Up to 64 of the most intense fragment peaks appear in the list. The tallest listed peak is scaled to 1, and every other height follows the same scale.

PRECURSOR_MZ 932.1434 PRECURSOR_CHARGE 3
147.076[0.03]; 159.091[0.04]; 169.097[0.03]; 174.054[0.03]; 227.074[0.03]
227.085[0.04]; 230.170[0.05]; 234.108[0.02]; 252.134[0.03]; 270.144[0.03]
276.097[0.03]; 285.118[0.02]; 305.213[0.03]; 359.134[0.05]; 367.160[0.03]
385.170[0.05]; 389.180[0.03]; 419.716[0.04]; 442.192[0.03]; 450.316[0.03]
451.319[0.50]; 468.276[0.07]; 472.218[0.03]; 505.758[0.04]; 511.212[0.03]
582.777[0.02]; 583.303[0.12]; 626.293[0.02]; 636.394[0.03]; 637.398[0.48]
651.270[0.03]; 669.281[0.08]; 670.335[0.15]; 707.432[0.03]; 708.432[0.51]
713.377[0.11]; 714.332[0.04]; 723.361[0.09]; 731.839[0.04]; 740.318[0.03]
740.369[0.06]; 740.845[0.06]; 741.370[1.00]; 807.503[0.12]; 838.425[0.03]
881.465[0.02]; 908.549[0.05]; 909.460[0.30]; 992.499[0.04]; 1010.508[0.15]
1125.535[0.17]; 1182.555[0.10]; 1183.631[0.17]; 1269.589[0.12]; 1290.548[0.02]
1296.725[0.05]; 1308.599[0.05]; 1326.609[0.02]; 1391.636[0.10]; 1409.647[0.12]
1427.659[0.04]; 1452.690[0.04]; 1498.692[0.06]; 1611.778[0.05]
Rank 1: (tmtpro)-YDSAPATDGSGTALGW(diox)TVAWK(tmtpro) (0.90)
Mods: a TMTpro tag on the N-terminus, dioxidation on W16 and a TMTpro tag on K21
Calculated monoisotopic mass: 2793.4107 Da
Error: -0.8 ppm
Protein: Streptavidin (P22629)
Location: 84-104
Observed mass: 2793.408 Da
Peak identities: imm W = 159.091, AP internal = 169.097, PAT-H2O internal = 252.134, PAT internal = 270.144, GW(diox) internal = 276.097, whole tag = 305.213, PATD internal = 385.170, LGW(diox) internal = 389.180, PATDG internal = 442.192, y1 = 451.319, b1 = 468.276, b2 = 583.303, y2 = 637.398, b3 = 670.335, y3 = 708.432, a4 = 713.377, b4-H2O = 723.361, b4 = 741.370, y4 = 807.503, b5 = 838.425, a6 = 881.465, y5 = 908.549, b6 = 909.460, b7-H2O = 992.499, b7 = 1010.508, b8 = 1125.535, b9 = 1182.555, y7 = 1183.631, b10 = 1269.589, y8 = 1296.725, b11-H2O = 1308.599, b11 = 1326.609, b12-H2O = 1409.647, b12 = 1427.659, b13 = 1498.692, b14 = 1611.778

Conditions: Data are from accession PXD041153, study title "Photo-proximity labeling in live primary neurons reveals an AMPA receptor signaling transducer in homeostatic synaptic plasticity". Biological source: Rattus norvegicus. Sample details: material: primary neurons. The enzyme used for digestion was trypsin. The measurements were made on Orbitrap Exploris 480. Where isotope peaks gave a fragment's charge, it was converted to its singly charged m/z.